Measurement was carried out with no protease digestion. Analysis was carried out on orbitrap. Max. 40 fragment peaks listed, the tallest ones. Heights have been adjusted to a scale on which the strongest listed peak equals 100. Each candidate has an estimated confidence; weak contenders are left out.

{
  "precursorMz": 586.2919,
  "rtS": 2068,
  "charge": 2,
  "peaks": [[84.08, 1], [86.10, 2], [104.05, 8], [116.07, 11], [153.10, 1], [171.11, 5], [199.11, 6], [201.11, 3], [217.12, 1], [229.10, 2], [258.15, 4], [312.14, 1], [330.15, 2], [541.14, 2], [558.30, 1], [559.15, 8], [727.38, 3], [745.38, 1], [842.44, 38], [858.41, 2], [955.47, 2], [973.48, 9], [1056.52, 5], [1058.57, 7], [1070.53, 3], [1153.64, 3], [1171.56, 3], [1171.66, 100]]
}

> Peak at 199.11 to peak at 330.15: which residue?
The distance between the peaks is 131.04, which fits the residue mass of methionine (M), 131.04.

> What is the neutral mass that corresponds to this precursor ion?
(m/z − 1.00728) × 2 = 1170.569 Da.

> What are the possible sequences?
TPMPSRPSTTP
Confidence: 0.99

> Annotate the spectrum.
ion	m/z
imm. M	104.05
y1	116.07
a2	171.11
b2	199.11
internal-PM-CO	201.11
y2	217.12
internal-PM	229.10
b3-H2O	312.14
b3	330.15
y7-H2O	727.38
y7	745.38
y8	842.44
b9	955.47
y9	973.48
b10	1056.52
y10	1070.53

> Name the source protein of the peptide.
Microtubule-associated protein 4 (MAP4, P27816), residues 892 to 902.